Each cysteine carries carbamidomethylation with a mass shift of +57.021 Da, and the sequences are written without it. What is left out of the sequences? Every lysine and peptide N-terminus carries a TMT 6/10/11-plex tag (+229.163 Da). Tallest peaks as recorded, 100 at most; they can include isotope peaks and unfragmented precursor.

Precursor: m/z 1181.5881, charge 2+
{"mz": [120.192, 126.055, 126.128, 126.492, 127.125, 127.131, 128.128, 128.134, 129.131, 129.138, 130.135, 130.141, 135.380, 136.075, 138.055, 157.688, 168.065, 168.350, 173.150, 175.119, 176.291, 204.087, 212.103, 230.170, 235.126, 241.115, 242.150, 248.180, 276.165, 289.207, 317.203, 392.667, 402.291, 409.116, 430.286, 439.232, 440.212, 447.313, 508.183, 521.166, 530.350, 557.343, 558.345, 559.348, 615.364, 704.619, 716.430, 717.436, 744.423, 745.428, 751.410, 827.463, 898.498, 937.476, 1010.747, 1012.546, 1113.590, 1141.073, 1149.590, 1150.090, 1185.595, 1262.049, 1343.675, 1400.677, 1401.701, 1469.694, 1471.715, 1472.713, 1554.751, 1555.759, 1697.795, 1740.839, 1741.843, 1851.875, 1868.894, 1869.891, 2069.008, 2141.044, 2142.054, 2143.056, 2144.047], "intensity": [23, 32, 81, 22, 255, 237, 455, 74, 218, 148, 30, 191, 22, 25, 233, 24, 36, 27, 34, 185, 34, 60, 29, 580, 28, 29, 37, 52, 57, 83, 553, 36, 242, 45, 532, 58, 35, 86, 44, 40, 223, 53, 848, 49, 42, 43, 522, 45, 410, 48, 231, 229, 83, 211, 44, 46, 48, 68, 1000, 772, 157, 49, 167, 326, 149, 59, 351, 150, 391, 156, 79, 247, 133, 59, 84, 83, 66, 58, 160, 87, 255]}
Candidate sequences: {"SLQWM[+15.9949]AGGTFTGEALQYTR": "confident"}
Modified residues: oxidation on M5; Calculated monoisotopic mass: 2361.1626 Da; Mass error: -0.4 ppm; Intensity explained: 84%; Cleavages seen: 13 of 18; Protein's organism: Homo sapiens
Explained peaks:
tag reporter: 126.128
tag reporter: 127.125
tag reporter: 127.131
tag reporter: 128.128
tag reporter: 128.134
tag reporter: 129.131
tag reporter: 129.138
tag reporter: 130.135
tag reporter: 130.141
imm(Y): 136.075
y1: 175.119
whole tag: 230.170
internal LQ: 242.150
y2: 276.165
a1: 289.207
b1: 317.203
a2: 402.291
b2: 430.286
y3: 439.232
a3: 530.350
b3: 558.345
b3 isotope: 559.348
a4: 716.430
a4 isotope: 717.436
b4: 744.423
b4 isotope: 745.428
y6: 751.410
b5-CH4SO: 827.463
b6-CH4SO: 898.498
y8: 937.476
b8-CH4SO: 1012.546
b9-CH4SO: 1113.590
precursor-CH4SO^2+: 1149.590
precursor-CH4SO^2+ isotope: 1150.090
y10: 1185.595
y12: 1343.675
y13: 1400.677
y14: 1471.715
y14 isotope: 1472.713
y15-CH4SO: 1554.751
y15-CH4SO isotope: 1555.759
y16-CH4SO: 1740.839
y16-CH4SO isotope: 1741.843
y17-CH4SO: 1868.894
y17-CH4SO isotope: 1869.891
b17-H2O: 2069.008

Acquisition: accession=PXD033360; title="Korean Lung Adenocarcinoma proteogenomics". The sample analysed here came from Homo sapiens. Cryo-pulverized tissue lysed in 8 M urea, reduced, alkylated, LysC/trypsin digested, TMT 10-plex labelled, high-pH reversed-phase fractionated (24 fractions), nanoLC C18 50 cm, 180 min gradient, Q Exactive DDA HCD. The sample: material: lung tissue; clinical group: never-smoker lung adenocarcinoma without EGFR or ALK alteration; extract: tryptic peptides, high-pH reversed-phase fraction, global proteome; fraction: 5. Proteolytic enzyme: trypsin. MS/MS on Q Exactive, fragmentation by HCD.